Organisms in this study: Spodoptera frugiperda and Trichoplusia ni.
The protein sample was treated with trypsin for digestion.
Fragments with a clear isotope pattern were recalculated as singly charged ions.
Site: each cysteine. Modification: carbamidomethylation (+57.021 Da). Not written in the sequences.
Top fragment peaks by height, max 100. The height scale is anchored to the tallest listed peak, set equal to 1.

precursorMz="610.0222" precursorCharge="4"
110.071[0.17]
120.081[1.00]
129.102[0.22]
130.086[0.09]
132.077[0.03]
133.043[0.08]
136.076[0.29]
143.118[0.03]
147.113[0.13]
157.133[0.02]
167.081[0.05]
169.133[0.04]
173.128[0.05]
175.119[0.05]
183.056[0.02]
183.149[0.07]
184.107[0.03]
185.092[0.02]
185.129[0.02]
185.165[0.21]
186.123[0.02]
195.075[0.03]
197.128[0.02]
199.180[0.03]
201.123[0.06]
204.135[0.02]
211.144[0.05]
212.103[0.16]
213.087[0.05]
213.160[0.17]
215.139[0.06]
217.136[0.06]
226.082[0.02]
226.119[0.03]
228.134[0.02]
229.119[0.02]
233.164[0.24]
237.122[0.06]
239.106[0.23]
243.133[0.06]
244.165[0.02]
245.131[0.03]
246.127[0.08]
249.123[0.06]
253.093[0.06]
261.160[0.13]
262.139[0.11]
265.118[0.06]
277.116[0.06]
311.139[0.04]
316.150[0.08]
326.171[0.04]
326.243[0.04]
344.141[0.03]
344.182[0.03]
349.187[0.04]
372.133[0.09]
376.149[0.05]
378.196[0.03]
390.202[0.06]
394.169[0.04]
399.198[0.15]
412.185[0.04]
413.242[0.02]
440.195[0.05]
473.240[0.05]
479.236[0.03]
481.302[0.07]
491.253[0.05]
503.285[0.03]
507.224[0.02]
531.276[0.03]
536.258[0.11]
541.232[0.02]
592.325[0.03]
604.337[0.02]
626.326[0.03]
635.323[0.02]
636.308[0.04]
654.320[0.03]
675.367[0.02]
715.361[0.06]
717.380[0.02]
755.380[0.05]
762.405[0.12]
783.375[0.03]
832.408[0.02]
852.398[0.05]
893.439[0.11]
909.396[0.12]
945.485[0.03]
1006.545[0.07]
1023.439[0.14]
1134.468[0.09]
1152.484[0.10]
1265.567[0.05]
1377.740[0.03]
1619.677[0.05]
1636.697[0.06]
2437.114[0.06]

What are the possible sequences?
FLETYFPNCLENGGCVHHDK, 0.99

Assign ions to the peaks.
110.071 = immonium H, 120.081 = immonium F, 129.102 = y1-H2O, 130.086 = y1-NH3, 133.043 = immonium C(cam), 136.076 = immonium Y, 147.113 = y1, 184.107 = internal PN-CO, 212.103 = internal PN, 215.139 = internal LE-CO, 233.164 = a2, 237.122 = internal TY-CO, 243.133 = internal LE, 253.093 = internal HD, 261.160 = b2, 262.139 = y2, 265.118 = internal TY, 311.139 = internal YF, 326.171 = internal LET-H2O, 344.182 = internal LET, 372.133 = internal PNC, 390.202 = b3, 399.198 = y3, 412.185 = internal TYF, 473.240 = b4-H2O, 491.253 = b4, 536.258 = y4, 541.232 = internal ETYF, 635.323 = y5, 636.308 = b5-H2O, 783.375 = b6-H2O, 909.396 = y8, 1023.439 = y9, 1134.468 = y10-H2O, 1152.484 = y10, 1265.567 = y11, 1619.677 = y14-NH3, 1636.697 = y14

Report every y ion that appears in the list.
y1, y2, y3, y4, y5, y8, y9, y10, y11 and y14.

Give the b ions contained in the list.
b2, b3 and b4.

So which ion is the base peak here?
The signal at m/z 120.081 corresponds to immonium F, namely the immonium ion of phenylalanine.